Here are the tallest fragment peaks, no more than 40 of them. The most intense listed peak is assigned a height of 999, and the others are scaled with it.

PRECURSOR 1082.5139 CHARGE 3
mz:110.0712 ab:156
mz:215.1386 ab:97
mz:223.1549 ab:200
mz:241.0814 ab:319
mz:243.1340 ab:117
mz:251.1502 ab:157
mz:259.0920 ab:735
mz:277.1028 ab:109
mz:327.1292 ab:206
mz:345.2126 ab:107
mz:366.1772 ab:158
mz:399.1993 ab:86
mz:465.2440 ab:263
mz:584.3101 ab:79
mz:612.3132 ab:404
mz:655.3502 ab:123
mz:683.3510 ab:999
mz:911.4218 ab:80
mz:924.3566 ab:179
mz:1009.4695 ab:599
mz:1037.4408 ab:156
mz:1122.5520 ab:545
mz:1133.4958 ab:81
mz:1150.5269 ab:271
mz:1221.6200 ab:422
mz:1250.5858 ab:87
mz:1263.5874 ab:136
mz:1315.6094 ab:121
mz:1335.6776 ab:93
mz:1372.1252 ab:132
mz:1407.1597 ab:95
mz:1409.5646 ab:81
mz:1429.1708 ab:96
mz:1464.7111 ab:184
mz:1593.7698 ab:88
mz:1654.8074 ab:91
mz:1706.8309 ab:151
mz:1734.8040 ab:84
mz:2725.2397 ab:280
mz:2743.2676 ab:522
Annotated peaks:
  277.1028 y2 +EE
  251.1502 b2 +HI
  366.1772 b3 +D
  465.2440 b4 +V
  612.3132 b5 +F
  683.3510 b6 +A
  1009.4695 b9 +PND
  1122.5520 b10 +I
  1221.6200 b11 +V
  1335.6776 b12 +N
  1464.7111 b13 +E
  1593.7698 b14 +E
  1706.8309 b15 +L
  2743.2676 b24
  1372.1252 b24++
  259.0920 y2-H2O
  1409.5646 y12-NH3
  2725.2397 b24-H2O
  223.1549 a2
  215.1386 int(EL-CO)
  243.1340 int(EL)
  327.1292 int(PND)
  110.0712 imm H
Candidate peptides:
1) HIDVFAPNDIVNEELINNDHVDDNLIEE	almost certain
Molecular formula: C140H213N37O52
Precursor error: +1.2 ppm
Backbone bonds with an ion: 14 of 27
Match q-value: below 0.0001
Organism: Staphylococcus aureus
Precursor neutral mass: 3244.520 Da

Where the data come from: Organism(s): Staphylococcus aureus. The digestion used trypsin. Instrument: Orbitrap Fusion Lumos.